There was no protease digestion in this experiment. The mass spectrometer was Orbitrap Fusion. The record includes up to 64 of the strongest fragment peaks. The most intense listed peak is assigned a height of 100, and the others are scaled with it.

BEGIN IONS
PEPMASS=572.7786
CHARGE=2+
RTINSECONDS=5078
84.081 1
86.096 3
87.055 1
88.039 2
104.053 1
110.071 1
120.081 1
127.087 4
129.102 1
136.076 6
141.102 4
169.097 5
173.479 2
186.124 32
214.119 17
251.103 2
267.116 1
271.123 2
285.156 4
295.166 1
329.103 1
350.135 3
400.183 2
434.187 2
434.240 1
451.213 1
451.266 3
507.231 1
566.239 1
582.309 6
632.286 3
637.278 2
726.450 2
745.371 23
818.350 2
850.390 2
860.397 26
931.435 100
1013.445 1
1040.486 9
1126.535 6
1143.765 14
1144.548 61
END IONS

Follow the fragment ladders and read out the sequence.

The precursor's neutral mass is 1143.543 Da, given m/z 572.7786 and charge 2+.

y series from the C-terminal end, starting value H2O + H+ (19.018):
y2 295.166: +276.148 = maybe L/I + Y; order not shown
y3 451.266: +156.100 = R
y4 582.309: +131.043 = M
y5 745.371: +163.062 = Y
y6 860.397: +115.026 = D
y7 931.435: +71.038 = A
Beyond the last y ion, up to the whole peptide (MH+): 213.11 = maybe G + R, or N + V; order not shown

With a proton (1.007) as the starting point, the b ladder from the N-terminus reads:
b2 214.119: +213.112 = maybe G + R, or N + V; order not shown
b3 285.156: +71.037 = A
b4 400.183: +115.027 = D
b 850.390: +450.207 = an unread stretch
b 1013.445: +163.055 = Y
(MH+ - H2O) less the final b ion: 113.09 = L/I

The steps fix {213.112}ADYMRYL, where a mass stands for residues that they leave open. Each L may be isoleucine.

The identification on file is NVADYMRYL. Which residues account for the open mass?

- NV: calculated 213.111, observed 213.112
Its calculated mass is 1143.538 Da, and the precursor gives 1143.543.

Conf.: 99%
Marked peaks:
86.10 → imm(L/I)
87.06 → a1
88.04 → imm(D)
104.05 → imm(M)
136.08 → imm(Y)
186.12 → a2
214.12 → b2
285.16 → b3
295.17 → y2
350.14 → int(ADY)
400.18 → b4
434.24 → y3-NH3
451.21 → int(YMR)
451.27 → y3
507.23 → b8²⁺
566.24 → int(DYMR)
582.31 → y4
745.37 → y5
850.39 → b7
860.40 → y6
931.44 → y7
1013.45 → b8
1144.55 → p